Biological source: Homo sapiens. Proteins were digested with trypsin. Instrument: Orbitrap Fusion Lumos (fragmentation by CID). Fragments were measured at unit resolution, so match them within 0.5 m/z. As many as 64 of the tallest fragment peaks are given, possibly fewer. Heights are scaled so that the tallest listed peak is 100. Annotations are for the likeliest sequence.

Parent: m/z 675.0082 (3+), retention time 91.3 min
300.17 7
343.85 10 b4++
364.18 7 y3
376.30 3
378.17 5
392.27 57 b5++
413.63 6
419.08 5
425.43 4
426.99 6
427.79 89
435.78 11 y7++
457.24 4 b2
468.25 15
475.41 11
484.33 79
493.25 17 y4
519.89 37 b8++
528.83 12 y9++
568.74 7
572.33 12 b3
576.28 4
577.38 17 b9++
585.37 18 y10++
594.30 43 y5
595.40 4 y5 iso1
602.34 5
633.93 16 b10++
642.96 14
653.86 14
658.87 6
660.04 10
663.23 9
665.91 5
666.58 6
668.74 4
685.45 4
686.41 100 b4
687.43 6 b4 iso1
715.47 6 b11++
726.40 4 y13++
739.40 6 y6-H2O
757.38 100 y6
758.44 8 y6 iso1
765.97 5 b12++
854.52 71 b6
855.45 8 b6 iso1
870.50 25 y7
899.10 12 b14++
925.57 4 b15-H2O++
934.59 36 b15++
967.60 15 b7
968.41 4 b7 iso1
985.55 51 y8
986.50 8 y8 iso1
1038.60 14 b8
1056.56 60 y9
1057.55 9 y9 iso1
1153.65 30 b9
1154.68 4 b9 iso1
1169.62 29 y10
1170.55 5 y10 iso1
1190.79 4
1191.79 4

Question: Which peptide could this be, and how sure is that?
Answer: (tmt)-NIDNPALADIYTEHAH, 99%

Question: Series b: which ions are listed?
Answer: b2, b3, b4, b5, b6, b7, b8, b9, b10, b11, b12, b14 and b15.

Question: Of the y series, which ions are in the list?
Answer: y3, y4, y5, y6, y7, y8, y9, y10 and y13.

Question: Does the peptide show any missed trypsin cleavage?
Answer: There are none.